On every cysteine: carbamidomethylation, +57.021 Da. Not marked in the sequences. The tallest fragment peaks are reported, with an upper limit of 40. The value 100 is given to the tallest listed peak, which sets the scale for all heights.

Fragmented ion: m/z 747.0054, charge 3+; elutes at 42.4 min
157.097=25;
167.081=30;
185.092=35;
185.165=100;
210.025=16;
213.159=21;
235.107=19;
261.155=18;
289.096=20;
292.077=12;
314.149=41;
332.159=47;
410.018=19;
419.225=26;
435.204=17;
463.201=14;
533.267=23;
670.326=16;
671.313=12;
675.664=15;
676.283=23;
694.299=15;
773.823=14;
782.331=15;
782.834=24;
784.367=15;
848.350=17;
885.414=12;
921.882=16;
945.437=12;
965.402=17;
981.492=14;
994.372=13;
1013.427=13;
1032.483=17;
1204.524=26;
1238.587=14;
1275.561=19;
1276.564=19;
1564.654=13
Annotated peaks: internal-PS-CO 157.10; internal-PS-H2O 167.08; internal-PS 185.09; a2 185.17; b2 213.16; internal-SF 235.11; y3 261.16; internal-CQ 289.10; internal-MC 292.08; internal-PSF-H2O 314.15; internal-PSF 332.16; y5 419.23; internal-PSFM 463.20; y6 533.27; y7 670.33; y15-NH3++ 773.82; y15++ 782.33; y15++ isotope 782.83; y8 784.37; y9 885.41; b8-H2O 945.44; y19++ 1013.43; y10 1032.48; y12 1204.52; y13 1275.56; y13 isotope 1276.56
Candidate: VIPSFMCQAGDFTNHNGTGGK at M+1
Confidence: 0.50
Runners-up: VIPSFMCQ(deam)AGDFTNHNGTGGK, 0.35
Taxon: Homo sapiens; Precursor neutral mass: 2237.994 Da (M+1 peak)

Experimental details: The sample material stems from Homo sapiens. The digesting enzyme was trypsin. The fragments were produced by HCD.